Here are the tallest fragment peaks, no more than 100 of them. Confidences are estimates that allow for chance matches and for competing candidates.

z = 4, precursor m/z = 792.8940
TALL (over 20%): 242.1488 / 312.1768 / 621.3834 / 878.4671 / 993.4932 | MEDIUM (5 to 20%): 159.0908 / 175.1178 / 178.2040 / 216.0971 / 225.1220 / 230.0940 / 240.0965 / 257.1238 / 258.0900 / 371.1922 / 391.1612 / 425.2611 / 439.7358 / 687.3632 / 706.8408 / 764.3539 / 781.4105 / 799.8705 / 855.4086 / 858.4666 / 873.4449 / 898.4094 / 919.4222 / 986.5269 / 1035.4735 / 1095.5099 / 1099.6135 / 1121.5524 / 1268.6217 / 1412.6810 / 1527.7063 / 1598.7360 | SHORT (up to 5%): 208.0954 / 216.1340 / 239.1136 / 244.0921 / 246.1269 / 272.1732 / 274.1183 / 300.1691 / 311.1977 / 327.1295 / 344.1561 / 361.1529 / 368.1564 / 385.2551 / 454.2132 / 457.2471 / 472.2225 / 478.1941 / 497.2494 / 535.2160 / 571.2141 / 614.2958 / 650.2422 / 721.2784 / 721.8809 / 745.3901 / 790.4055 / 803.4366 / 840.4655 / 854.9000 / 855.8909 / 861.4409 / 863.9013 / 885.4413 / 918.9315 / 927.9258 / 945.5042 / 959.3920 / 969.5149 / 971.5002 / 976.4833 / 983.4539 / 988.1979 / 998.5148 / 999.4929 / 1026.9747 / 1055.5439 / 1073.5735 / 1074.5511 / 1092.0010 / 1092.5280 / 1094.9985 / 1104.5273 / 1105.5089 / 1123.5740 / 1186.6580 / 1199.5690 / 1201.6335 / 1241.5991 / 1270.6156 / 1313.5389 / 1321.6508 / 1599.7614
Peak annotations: 159.0908 immonium W, 175.1178 y1, 216.0971 internal-SQ, 216.1340 internal-SK, 225.1220 b2-NH3, 230.0940 internal-PC[+57.0215]-CO, 242.1488 b2, 244.0921 internal-QD, 257.1238 internal-QQ, 258.0900 internal-PC[+57.0215], 272.1732 internal-WL-CO, 300.1691 internal-WL, 311.1977 y5²⁺, 312.1768 y2, 344.1561 internal-SQQ, 371.1922 b3, 391.1612 internal-FQD, 425.2611 y3, 439.7358 y7²⁺, 454.2132 internal-PC[+57.0215]PV, 478.1941 internal-SFQD, 497.2494 y8²⁺, 621.3834 y5, 687.3632 b6, 706.8408 y12²⁺, 721.8809 b12²⁺, 764.3539 y13²⁺, 781.4105 y6, 799.8705 y14²⁺, 854.9000 y15-H2O²⁺, 855.4086 y15-H2O²⁺ isotope, 861.4409 y7-NH3, 863.9013 y15²⁺, 873.4449 b7, 878.4671 y7, 918.9315 y16-H2O²⁺, 919.4222 y16-NH3²⁺, 927.9258 y16²⁺, 976.4833 y25³⁺, 983.4539 y17-NH3²⁺, 986.5269 b8, 993.4932 y8, 1035.4735 y18²⁺, 1099.6135 b9, 1104.5273 y9-NH3, 1121.5524 y9, 1186.6580 b10, 1241.5991 y21²⁺, 1268.6217 y10, 1412.6810 y12, 1527.7063 y13, 1598.7360 y14
Plausible peptides:
  LQETSKWLLSQQQADGSFQDPC[+57.0215]PVIHR (confident)
Formula: C138H214N40O44S
Mass error: +0.3 ppm
Observed mass: 3167.547 Da

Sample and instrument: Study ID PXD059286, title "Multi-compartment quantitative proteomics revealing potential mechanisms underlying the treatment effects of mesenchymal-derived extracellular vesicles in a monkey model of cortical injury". Organism of origin: Macaca mulatta. The sample: material: depleted plasma; health: cortical injury of primary motor cortex; time: 14 days after injury (before second infusion). Digestion: trypsin. The measurements used Orbitrap Fusion Lumos as the mass spectrometer and HCD for fragmentation.